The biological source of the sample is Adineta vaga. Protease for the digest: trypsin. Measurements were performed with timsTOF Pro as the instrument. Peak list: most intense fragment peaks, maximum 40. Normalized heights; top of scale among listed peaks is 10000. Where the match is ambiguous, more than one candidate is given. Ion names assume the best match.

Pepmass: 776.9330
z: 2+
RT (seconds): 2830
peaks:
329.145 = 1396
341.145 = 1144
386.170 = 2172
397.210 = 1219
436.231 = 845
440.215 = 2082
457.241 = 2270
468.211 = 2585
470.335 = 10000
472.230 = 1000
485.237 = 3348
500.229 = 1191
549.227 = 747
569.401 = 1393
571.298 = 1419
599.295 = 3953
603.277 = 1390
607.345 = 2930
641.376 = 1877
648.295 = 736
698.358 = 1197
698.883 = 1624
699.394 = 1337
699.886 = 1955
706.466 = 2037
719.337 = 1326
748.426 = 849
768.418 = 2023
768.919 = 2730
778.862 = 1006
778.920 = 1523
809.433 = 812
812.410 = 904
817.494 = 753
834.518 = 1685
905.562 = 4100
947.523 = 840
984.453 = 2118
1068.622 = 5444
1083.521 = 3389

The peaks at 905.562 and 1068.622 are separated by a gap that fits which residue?
Observed difference: 163.060. Matching residue: tyrosine (Y). Residue mass: 163.063.

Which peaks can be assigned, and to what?
- 329.145: int(VDN)
- 386.170: b4
- 436.231: int(AQHV)
- 457.241: a5
- 468.211: b5-NH3
- 470.335: y4
- 485.237: b5
- 500.229: int(YAQH)
- 569.401: y5
- 641.376: y11^2+
- 648.295: b6
- 698.883: y12^2+
- 706.466: y6
- 719.337: b7
- 748.426: y13^2+
- 768.418: parent-NH3^2+
- 768.919: parent-NH3^2+ 13C
- 817.494: y7-NH3
- 834.518: y7
- 905.562: y8
- 984.453: b9
- 1068.622: y9
- 1083.521: b10

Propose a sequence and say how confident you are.
GVDNVYAQHVPLIK
Assignment confidence: 99%

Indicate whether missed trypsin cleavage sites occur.
Missed cleavages: none.